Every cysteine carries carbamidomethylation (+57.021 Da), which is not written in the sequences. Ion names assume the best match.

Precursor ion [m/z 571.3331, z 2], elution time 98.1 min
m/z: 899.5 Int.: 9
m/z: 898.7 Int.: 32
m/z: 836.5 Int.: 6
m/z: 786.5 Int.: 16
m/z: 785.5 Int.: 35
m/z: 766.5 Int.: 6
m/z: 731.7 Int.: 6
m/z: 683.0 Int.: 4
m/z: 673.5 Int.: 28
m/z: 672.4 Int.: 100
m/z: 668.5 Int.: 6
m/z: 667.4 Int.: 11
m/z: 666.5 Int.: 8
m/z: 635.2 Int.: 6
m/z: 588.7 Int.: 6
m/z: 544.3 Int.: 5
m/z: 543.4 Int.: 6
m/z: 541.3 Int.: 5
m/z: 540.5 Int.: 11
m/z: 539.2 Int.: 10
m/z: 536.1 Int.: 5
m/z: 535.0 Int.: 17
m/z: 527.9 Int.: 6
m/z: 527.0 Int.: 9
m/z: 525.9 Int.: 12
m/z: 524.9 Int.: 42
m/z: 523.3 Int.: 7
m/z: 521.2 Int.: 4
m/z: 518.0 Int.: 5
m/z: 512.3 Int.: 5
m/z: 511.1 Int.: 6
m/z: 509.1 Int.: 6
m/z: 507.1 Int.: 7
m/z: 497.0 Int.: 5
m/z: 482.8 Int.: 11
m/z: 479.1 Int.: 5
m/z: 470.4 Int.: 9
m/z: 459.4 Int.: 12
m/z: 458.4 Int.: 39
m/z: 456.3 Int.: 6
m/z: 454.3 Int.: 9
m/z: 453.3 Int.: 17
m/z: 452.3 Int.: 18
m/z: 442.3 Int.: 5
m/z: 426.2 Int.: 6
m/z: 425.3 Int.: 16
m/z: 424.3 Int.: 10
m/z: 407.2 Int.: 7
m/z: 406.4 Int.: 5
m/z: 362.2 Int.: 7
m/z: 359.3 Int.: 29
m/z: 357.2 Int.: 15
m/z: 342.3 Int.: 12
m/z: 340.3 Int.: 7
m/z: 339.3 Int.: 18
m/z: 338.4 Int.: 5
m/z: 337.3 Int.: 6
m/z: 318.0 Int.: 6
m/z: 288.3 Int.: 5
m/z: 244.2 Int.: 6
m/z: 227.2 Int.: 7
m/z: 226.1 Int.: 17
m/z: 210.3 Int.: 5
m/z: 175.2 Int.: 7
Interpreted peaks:
- 175.2: y(1)
- 288.3: y(2)
- 359.3: y(3)
- 458.4: y(4)
- 672.4: y(6)
- 785.5: y(7)
- 898.7: y(8)
- 244.2: b(2)
- 357.2: b(3)
- 470.4: b(4)
- 342.3: y(3)-NH3
- 226.1: b(2)-H2O
- 339.3: b(3)-H2O
- 452.3: b(4)-H2O
- 667.4: b(6)-NH3
- 766.5: b(7)-NH3
- 836.5: b(8)-H2O
- 442.3: a(4)
- 459.4: y(4) isotope
- 668.5: b(6)-NH3 isotope
- 673.5: y(6) isotope
- 786.5: y(7) isotope
- 899.5: y(8) isotope
Best match: QDLIDVVALR (near certain, 99%)
Mods: none
Chemical formula: C50H88N14O16
Theoretical neutral mass: 1140.6503 Da
Error: +1.2 ppm
Matched intensity: 57%
Observed mass: 1140.652 Da
Order taken from the database: Q1-D2, D5-V6

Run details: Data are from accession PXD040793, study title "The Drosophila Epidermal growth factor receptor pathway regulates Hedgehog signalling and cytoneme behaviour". The sample comes from Drosophila melanogaster. Sample details: material: whole larvae; genotype: act-Gal4, Gal80ts > UAS-Ihog-RFP; treatment: RFP-Trap pull-down of Ihog-RFP; time: 18 h transgene expression; extract: RFP-Trap immunoprecipitate. The protein sample was treated with trypsin for digestion. Data were collected with CID fragmentation on LTQ Orbitrap Velos. The fragment scans are low resolution (about ±0.5 m/z).